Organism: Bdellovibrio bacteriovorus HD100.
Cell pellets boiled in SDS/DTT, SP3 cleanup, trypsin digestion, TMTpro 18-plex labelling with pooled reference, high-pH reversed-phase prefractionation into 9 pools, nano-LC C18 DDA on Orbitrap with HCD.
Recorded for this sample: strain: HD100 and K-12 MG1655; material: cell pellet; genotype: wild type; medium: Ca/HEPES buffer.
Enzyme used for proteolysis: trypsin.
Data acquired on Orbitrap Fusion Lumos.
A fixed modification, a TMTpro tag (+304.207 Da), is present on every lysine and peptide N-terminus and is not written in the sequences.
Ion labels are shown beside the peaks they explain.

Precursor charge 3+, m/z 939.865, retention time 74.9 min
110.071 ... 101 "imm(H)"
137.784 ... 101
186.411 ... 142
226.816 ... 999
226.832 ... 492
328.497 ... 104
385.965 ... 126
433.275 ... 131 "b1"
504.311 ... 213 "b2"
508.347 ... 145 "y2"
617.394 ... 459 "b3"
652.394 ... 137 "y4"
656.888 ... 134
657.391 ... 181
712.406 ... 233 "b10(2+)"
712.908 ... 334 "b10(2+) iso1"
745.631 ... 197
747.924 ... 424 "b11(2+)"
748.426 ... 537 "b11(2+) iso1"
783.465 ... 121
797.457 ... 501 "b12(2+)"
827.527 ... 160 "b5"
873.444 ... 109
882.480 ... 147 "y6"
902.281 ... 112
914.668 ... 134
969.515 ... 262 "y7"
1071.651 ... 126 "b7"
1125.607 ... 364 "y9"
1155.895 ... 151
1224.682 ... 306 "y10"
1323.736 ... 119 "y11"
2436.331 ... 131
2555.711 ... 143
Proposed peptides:
  QAIPLIMSHQAVVGVSETGSGK (confidence 99%)
Mods: only the fixed ones
Formula: C111[13C]14H211N29[15N]4O37S
Calculated mass: 2816.5715 Da
Matched intensity: 58%
Bond coverage: 13 of 21
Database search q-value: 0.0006
Neutral mass: 2816.573 Da
Order not shown by the fragments: P4-L5, I6-M7, S8-Q10, G14-V15, E17-T18, G19-S20, G21-K22